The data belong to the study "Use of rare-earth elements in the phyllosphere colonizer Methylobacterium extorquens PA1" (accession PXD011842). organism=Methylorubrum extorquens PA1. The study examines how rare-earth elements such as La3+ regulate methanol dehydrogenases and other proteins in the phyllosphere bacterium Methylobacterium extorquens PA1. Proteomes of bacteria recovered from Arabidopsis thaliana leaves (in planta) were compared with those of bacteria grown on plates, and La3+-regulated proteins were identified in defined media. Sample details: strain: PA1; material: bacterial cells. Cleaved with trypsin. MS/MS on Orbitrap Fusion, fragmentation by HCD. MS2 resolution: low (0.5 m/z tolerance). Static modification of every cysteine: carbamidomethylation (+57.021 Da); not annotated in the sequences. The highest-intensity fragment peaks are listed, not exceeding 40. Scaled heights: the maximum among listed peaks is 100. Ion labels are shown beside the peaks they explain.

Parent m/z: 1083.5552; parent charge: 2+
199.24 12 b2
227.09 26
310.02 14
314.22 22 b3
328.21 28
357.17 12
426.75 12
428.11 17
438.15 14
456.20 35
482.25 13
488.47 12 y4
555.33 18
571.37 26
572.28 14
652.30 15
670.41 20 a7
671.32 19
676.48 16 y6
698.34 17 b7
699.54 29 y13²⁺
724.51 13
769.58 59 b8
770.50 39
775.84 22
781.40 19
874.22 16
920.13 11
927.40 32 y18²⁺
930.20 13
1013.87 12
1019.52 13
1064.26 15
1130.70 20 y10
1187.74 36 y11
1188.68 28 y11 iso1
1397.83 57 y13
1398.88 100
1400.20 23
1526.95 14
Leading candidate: VVDPETGAPLGPEEVGMIEVK
Certainty: highly likely
Competing matches: none
Molecular formula: C95H156N22O33S
Theoretical neutral mass: 2165.0926 Da
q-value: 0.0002
Precursor neutral mass: 2165.096 Da
Residues the ladder does not order: P4-G7, P9-L10, P12-V15, G16-M17, I18-K21